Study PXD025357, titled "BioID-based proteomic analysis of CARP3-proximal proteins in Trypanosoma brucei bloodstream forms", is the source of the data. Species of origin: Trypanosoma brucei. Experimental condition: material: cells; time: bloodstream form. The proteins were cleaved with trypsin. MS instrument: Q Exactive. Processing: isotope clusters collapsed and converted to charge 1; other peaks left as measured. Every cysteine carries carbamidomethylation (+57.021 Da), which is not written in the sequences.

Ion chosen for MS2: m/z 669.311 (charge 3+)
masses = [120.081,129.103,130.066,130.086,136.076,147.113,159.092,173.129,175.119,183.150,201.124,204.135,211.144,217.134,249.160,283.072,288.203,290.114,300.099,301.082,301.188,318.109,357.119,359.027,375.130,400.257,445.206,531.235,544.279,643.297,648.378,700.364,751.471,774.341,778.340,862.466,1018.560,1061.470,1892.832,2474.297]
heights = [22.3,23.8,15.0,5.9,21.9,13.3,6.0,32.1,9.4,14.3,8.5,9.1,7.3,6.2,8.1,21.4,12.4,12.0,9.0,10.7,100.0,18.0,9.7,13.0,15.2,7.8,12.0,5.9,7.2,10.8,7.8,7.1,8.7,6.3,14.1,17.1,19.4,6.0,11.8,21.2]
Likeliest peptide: LPPFADDSEFLMAHEMR
Est. probability: 90%
Competing matches: n/a
Elemental formula: C89H132N22O27S2 | Calculated monoisotopic mass: 2004.9074 Da | Bond coverage: 5 of 16 | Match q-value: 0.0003 | Source protein: AAA ATPase, putative (Tb11.01.4940, Q382K0) | Location: 206-222 | Observed mass: 2004.911 Da | Residues the ladder does not order: P3-L11, A13-M16
Fragment annotation:
imm. F	120.08
y1	175.12
a2	183.15
b2	211.14
y5	643.30
y6	774.34
y16	1892.83